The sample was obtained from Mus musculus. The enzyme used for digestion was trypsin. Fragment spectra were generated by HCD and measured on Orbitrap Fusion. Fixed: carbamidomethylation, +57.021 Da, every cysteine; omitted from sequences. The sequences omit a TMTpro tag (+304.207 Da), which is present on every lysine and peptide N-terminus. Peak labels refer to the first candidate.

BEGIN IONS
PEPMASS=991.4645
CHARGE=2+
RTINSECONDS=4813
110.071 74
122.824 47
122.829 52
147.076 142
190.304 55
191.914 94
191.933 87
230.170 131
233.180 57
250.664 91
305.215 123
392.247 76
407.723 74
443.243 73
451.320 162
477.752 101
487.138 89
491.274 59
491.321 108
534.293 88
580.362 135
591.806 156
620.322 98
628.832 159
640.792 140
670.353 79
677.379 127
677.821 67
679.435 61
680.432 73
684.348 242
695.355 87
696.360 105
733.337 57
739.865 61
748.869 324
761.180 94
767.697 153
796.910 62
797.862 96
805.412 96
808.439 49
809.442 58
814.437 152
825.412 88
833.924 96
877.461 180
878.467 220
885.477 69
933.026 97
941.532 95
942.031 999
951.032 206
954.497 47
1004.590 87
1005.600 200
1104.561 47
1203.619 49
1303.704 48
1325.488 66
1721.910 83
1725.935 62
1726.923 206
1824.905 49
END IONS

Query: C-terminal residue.
The residue is glutamine (Q).

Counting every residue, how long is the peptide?
The peptide is 16 residues long.

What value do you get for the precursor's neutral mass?
1980.914 Da, the result of (m/z minus 1.00728) times 2.

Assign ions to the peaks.
748.87 b12-98^2+
684.35 b11-98^2+
591.81 b9-98^2+
814.44 b5
147.08 y1
640.79 b9^2+
677.38 b4
305.22 whole tag
620.32 b10-98^2+
797.86 b12^2+
805.41 b13-98^2+
833.92 b14-98^2+
534.29 b8-98^2+
110.07 imm. H
885.48 b6
733.34 b11^2+
954.50 b7-98

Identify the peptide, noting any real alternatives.
GLSDHAS[+79.9663]LDGQELGAQ
Confidence in the match: almost certain, 99%
Alternative assignments: n/a

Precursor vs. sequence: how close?
A theoretical m/z of 991.4630 puts the error at +1.5 ppm.

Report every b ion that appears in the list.
b4, b5, b6, b9, b11 and b12.

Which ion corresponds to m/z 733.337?
The ion at m/z 733.337 is b11^2+, corresponding to the first 11 residues (GLSDHASLDGQ), charge 2+.